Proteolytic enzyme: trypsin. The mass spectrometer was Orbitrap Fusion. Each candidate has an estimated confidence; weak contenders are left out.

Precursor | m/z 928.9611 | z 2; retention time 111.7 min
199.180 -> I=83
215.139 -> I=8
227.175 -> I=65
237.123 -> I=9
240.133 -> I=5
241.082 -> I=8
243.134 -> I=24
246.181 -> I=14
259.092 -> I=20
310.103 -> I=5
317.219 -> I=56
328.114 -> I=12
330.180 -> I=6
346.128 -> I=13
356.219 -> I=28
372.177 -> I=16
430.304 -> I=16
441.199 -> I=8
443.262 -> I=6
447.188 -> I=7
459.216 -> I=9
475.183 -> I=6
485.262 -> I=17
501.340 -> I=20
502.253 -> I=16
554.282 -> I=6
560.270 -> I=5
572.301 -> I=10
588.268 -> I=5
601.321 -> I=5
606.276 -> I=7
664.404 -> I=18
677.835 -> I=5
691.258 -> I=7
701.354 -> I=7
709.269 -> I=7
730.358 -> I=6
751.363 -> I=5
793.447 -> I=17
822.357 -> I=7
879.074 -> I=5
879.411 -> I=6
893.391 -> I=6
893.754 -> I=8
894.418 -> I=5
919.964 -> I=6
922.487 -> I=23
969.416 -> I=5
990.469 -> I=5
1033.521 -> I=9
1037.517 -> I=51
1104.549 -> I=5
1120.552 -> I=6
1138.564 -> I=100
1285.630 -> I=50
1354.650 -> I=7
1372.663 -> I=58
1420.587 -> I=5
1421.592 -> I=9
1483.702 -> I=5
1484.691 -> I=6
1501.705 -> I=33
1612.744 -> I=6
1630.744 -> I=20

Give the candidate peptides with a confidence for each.
1. ILEESFTDEEYAIAVK: confident, 99%

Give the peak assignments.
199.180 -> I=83 a2
215.139 -> I=8 int. LE-CO
227.175 -> I=65 b2
237.123 -> I=9 unassigned
240.133 -> I=5 unassigned
241.082 -> I=8 int. EE-H2O
243.134 -> I=24 int. LE
246.181 -> I=14 y2
259.092 -> I=20 int. EE
310.103 -> I=5 unassigned
317.219 -> I=56 y3
328.114 -> I=12 int. EES-H2O
330.180 -> I=6 unassigned
346.128 -> I=13 int. EES
356.219 -> I=28 b3
372.177 -> I=16 int. LEE
430.304 -> I=16 y4
441.199 -> I=8 unassigned
443.262 -> I=6 unassigned
447.188 -> I=7 unassigned
459.216 -> I=9 unassigned
475.183 -> I=6 unassigned
485.262 -> I=17 b4
501.340 -> I=20 y5
502.253 -> I=16 unassigned
554.282 -> I=6 b5-H2O
560.270 -> I=5 unassigned
572.301 -> I=10 b5
588.268 -> I=5 unassigned
601.321 -> I=5 unassigned
606.276 -> I=7 unassigned
664.404 -> I=18 y6
677.835 -> I=5 y12-H2O(2+)
691.258 -> I=7 unassigned
701.354 -> I=7 b6-H2O
709.269 -> I=7 unassigned
730.358 -> I=6 unassigned
751.363 -> I=5 y13(2+)
793.447 -> I=17 y7
822.357 -> I=7 unassigned
879.074 -> I=5 unassigned
879.411 -> I=6 unassigned
893.391 -> I=6 unassigned
893.754 -> I=8 unassigned
894.418 -> I=5 unassigned
919.964 -> I=6 p-H2O(2+)
922.487 -> I=23 y8
969.416 -> I=5 unassigned
990.469 -> I=5 unassigned
1033.521 -> I=9 unassigned
1037.517 -> I=51 y9
1104.549 -> I=5 unassigned
1120.552 -> I=6 y10-H2O
1138.564 -> I=100 y10
1285.630 -> I=50 y11
1354.650 -> I=7 y12-H2O
1372.663 -> I=58 y12
1420.587 -> I=5 unassigned
1421.592 -> I=9 unassigned
1483.702 -> I=5 y13-H2O
1484.691 -> I=6 y13-NH3
1501.705 -> I=33 y13
1612.744 -> I=6 y14-H2O
1630.744 -> I=20 y14

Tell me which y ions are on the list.
y2, y3, y4, y5, y6, y7, y8, y9, y10, y11, y12, y13 and y14.

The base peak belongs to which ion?
m/z 1138.564 represents y10, namely the last 10 residues (TDEEYAIAVK), charge 1+.